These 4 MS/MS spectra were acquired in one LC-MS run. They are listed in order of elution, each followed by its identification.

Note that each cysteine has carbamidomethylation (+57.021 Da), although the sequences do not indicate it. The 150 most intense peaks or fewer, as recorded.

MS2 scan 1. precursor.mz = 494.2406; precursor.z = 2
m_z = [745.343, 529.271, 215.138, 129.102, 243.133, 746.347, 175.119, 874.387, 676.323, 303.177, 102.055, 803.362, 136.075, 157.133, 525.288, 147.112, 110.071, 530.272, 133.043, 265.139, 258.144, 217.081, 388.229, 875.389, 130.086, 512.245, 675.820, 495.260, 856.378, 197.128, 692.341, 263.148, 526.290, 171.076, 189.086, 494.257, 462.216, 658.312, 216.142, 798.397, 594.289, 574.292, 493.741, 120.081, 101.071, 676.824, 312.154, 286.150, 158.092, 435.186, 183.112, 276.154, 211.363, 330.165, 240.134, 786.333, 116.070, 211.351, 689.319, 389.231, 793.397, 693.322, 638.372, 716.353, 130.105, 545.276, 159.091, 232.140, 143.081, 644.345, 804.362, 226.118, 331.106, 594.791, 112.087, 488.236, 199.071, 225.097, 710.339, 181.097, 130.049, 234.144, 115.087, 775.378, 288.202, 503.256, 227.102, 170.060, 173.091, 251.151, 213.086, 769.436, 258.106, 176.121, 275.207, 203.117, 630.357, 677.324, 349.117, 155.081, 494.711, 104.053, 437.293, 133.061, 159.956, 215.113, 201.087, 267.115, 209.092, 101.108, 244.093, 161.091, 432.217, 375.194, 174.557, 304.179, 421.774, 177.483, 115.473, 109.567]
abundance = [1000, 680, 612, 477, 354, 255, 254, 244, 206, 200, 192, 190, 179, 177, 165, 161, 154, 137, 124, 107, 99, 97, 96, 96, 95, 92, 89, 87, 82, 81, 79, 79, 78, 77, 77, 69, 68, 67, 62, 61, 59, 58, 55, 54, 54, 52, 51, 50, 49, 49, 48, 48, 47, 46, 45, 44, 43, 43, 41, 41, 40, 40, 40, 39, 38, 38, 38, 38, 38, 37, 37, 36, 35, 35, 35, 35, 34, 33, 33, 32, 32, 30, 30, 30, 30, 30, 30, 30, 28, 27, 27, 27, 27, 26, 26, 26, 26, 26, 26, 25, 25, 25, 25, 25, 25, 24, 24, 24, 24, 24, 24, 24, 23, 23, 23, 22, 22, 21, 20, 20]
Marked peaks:
- 175.119: y1 +R
- 303.177: y2 +Q
- 432.217: y3 +E
- 529.271: y4 +P
- 265.139: y4^2
- 658.312: y5 +E
- 745.343: y6 +S
- 874.387: y7 +E
- 243.133: b2 +LE
- 330.165: b3 +S
- 158.092: y1-NH3
- 286.150: y2-NH3
- 512.245: y4-NH3
- 856.378: y7-H2O
- 312.154: b3-H2O
- 215.138: a2
- 189.086: int ES-CO
- 199.071: int ES-H2O
- 209.092: int EP-H2O
- 217.081: int ES
- 227.102: int EP
- 258.106: int EQ
- 101.071: immonium Q
- 102.055: immonium E
- 112.087: immonium R-NH3
- 176.121: y1 M+1
- 216.142: a2 M+1
- 304.179: y2 M+1
- 530.272: y4 M+1
- 746.347: y6 M+1
- 875.389: y7 M+1
Sequence: LESEPEQR
Assignment confidence: near certain
Calculated monoisotopic mass: 986.4669 Da | Protein match: cAMP-dependent protein kinase type I-alpha regulatory subunit-like (LOC116297258, A0A6P8I9I1) | Order not shown by the fragments: none

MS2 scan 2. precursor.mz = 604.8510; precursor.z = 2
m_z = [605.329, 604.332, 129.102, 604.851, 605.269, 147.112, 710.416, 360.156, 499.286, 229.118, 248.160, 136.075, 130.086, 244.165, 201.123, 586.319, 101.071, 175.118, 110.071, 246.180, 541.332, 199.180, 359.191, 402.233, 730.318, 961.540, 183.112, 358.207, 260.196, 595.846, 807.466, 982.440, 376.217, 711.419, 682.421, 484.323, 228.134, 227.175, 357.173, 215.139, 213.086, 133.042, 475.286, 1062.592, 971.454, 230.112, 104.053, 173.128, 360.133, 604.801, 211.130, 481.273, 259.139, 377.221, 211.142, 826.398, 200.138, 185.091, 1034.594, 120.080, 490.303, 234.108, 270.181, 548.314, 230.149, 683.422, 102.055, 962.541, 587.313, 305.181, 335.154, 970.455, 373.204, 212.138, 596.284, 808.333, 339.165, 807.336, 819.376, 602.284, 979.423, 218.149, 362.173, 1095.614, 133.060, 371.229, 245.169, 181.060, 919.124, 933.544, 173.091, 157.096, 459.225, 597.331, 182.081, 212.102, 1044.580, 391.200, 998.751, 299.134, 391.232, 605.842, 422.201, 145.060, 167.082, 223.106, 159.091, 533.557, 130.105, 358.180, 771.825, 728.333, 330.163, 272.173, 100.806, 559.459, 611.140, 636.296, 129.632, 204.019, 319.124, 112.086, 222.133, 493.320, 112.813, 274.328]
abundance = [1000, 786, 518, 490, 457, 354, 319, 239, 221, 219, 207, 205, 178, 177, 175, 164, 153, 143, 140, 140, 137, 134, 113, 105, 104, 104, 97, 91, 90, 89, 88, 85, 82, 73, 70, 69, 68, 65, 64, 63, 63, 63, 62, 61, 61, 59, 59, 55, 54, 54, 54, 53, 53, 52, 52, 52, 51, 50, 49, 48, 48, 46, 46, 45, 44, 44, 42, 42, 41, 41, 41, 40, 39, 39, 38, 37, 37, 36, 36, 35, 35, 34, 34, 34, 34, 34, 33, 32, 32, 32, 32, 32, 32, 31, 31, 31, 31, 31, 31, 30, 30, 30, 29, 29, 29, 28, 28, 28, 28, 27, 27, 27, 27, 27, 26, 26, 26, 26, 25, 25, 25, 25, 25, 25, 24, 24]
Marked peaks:
- 147.112: y1 +K
- 248.160: y2 +T
- 305.181: y3 +G
- 402.233: y4 +P
- 499.286: y5 +P
- 1095.614: y10
- 548.314: y10^2
- 227.175: b2 +LL
- 484.323: b4 +TR
- 710.416: b6 +PE
- 807.466: b7 +P
- 961.540: b9 +PG
- 481.273: b9^2
- 1062.592: b10 +T
- 129.102: y1-H2O
- 130.086: y1-NH3
- 230.149: y2-H2O
- 1044.580: b10-H2O
- 199.180: a2
- 682.421: a6
- 933.544: a9
- 1034.594: a10
- 595.846: parent-H2O^2
- 604.851: parent^2
- 102.055: immonium E
- 112.086: immonium R-NH3
- 130.105: y1-H2O M+1
- 683.422: a6 M+1
- 711.419: b6 M+1
- 962.541: b9 M+1
Sequence: LLTRPEPPGTK
Assignment confidence: near certain
Calculated monoisotopic mass: 1207.6925 Da | Protein match: Glutamate dehydrogenase (LOC116298534, A0A6P8ICS6) | Order not shown by the fragments: T3-R4, P5-E6

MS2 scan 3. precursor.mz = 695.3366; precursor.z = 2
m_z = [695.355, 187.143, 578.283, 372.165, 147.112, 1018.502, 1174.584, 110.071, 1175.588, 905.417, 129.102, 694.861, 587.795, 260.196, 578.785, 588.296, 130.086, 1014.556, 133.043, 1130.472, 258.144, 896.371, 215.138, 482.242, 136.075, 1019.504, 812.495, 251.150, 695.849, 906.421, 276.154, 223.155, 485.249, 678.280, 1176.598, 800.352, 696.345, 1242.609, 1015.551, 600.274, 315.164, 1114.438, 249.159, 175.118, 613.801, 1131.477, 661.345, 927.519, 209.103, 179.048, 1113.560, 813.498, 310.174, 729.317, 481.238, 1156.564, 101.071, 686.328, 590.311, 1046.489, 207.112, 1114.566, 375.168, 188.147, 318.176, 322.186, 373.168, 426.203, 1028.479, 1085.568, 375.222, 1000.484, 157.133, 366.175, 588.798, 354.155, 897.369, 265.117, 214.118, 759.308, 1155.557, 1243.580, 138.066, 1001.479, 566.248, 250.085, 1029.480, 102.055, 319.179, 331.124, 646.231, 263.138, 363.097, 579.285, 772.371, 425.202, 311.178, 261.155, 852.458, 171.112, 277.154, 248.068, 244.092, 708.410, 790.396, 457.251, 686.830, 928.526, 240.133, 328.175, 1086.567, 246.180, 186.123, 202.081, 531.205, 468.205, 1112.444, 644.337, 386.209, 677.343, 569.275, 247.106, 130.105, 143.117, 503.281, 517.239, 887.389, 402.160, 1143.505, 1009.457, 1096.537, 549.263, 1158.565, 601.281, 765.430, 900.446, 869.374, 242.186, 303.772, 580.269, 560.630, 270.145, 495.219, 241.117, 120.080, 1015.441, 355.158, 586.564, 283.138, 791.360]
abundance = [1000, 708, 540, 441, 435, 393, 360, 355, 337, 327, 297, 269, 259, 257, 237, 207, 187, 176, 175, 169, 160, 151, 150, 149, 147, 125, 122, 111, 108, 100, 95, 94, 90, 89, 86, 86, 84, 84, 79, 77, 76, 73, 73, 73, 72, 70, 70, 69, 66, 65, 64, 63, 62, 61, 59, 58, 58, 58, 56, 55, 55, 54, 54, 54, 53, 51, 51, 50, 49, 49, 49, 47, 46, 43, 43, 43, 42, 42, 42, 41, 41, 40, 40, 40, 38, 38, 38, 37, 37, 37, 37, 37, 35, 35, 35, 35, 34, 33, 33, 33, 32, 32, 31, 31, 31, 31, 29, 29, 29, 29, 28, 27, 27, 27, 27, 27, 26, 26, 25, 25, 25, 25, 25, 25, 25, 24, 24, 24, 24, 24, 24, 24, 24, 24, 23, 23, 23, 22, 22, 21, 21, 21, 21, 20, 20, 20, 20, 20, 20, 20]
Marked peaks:
- 147.112: y1 +K
- 260.196: y2 +I
- 375.222: y3 +D
- 503.281: y4 +Q
- 590.311: y5 +S
- 661.345: y6 +A
- 790.396: y7 +E
- 905.417: y8 +D
- 1018.502: y9 +L
- 1155.557: y10 +H
- 578.283: y10^2
- 613.801: y11^2 +A
- 372.165: b3 +YAH
- 485.249: b4 +L
- 600.274: b5 +D
- 729.317: b6 +E
- 800.352: b7 +A
- 887.389: b8 +S
- 1015.441: b9 +Q
- 1130.472: b10 +D
- 129.102: y1-H2O
- 130.086: y1-NH3
- 242.186: y2-H2O
- 1000.484: y9-H2O
- 569.275: y10-H2O^2
- 354.155: b3-H2O
- 869.374: b8-H2O
- 207.112: a2
- 457.251: a4
- 686.328: parent-H2O^2
- 209.103: int AH
- 223.155: int HL-CO
- 244.092: int QD
- 251.150: int HL
- 322.186: int AHL
- 331.124: int SQD
- 366.175: int HLD
- 402.160: int ASQD
- 495.219: int HLDE
- 101.071: immonium Q
- 102.055: immonium E
- 110.071: immonium H
- 136.075: immonium Y
- 130.105: y1-H2O M+1
- 355.158: b3-H2O M+1
- 373.168: b3 M+1
- 578.785: y10^2 M+1
- 579.285: y10^2 M+2
- 601.281: b5 M+1
- 686.830: parent-H2O^2 M+1
- 906.421: y8 M+1
- 1001.479: y9-H2O M+1
- 1019.504: y9 M+1
- 1131.477: b10 M+1
- 1156.564: y10 M+1
Sequence: YAHLDEASQDIK
Assignment confidence: near certain
Calculated monoisotopic mass: 1388.6572 Da | Protein match: Fascin (LOC116297236, A0A6P8I187) | Order not shown by the fragments: none
Apparently also in the isolation window: TICSDGRPLIEK/2 at m/z 694.86, with b2 215.138, y2 276.154, b3 375.168, y7 812.495, y8 927.519, y9 1014.556, y10 1174.584, b11 1242.609

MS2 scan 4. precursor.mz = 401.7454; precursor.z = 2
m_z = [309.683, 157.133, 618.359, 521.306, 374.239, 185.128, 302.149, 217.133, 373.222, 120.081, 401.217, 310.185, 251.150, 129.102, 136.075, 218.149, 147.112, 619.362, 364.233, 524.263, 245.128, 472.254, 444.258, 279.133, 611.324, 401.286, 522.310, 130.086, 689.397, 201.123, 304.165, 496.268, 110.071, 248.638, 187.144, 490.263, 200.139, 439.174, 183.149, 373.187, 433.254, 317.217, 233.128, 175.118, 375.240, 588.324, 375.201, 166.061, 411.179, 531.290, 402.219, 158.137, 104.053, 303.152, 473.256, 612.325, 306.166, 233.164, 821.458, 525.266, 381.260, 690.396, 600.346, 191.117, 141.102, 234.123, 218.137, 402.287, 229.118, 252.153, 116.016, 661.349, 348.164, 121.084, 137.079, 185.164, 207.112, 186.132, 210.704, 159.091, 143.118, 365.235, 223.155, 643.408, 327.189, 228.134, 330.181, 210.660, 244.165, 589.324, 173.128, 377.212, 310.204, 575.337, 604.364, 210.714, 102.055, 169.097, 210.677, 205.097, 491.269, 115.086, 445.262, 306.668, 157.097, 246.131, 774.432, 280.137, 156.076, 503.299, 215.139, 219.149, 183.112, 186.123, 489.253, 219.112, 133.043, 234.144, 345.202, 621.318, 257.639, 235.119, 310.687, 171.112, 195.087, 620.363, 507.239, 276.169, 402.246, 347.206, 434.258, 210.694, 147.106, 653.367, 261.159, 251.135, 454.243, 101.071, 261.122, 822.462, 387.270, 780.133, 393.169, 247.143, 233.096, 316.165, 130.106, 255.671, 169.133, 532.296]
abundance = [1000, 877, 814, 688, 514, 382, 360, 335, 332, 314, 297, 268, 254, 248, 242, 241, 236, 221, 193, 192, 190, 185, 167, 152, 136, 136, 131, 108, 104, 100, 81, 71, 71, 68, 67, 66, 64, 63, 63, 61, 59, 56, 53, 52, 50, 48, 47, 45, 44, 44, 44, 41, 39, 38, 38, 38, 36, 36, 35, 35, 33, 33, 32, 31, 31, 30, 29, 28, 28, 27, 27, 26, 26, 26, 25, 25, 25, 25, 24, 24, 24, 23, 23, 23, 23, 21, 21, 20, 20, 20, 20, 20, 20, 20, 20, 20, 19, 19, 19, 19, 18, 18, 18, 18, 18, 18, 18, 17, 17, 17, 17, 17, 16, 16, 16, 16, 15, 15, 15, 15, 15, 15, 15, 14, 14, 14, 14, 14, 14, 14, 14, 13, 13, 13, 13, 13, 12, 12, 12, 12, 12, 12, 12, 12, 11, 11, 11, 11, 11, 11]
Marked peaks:
- 147.112: y1 +K
- 218.149: y2 +A
- 317.217: y3 +V
- 374.239: y4 +G
- 521.306: y5 +F
- 261.159: y5^2
- 618.359: y6 +P
- 309.683: y6^2
- 689.397: y7 +A
- 345.202: y7^2
- 185.128: b2 +LA
- 129.102: y1-H2O
- 130.086: y1-NH3
- 200.139: y2-H2O
- 201.123: y2-NH3
- 157.133: a2
- 141.102: int AP-CO
- 143.118: int VA-CO
- 157.097: int GV
- 169.097: int AP
- 171.112: int VA
- 205.097: int FG
- 217.133: int PF-CO
- 228.134: int GVA
- 245.128: int PF
- 302.149: int PFG
- 304.165: int FGV
- 316.165: int APF
- 373.187: int APFG
- 375.201: int FGVA
- 401.217: int PFGV
- 472.254: int PFGVA
- 120.081: immonium F
- 121.084: immonium F M+1
- 130.106: y1-H2O M+1
- 158.137: a2 M+1
- 186.132: b2 M+1
- 218.137: int PF-CO M+1
- 246.131: int PF M+1
- 303.152: int PFG M+1
- 310.185: y6^2 M+1
- 310.687: y6^2 M+2
- 375.240: y4 M+1
- 402.219: int PFGV M+1
- 473.256: int PFGVA M+1
- 522.310: y5 M+1
- 619.362: y6 M+1
- 620.363: y6 M+2
- 690.396: y7 M+1
Sequence: LAPFGVAK
Assignment confidence: near certain
Calculated monoisotopic mass: 801.4749 Da | Protein match: Glyoxylate reductase/hydroxypyruvate reductase (LOC116287637, A0A6P8H3Z9) | Order not shown by the fragments: none

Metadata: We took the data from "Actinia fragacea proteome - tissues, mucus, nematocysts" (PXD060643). Organism(s): Actinia fragacea. The sample: material: nematocysts; extract: SDT buffer protein extract, trypsin digest. Cleaved with trypsin. These spectra were measured on Q Exactive HF.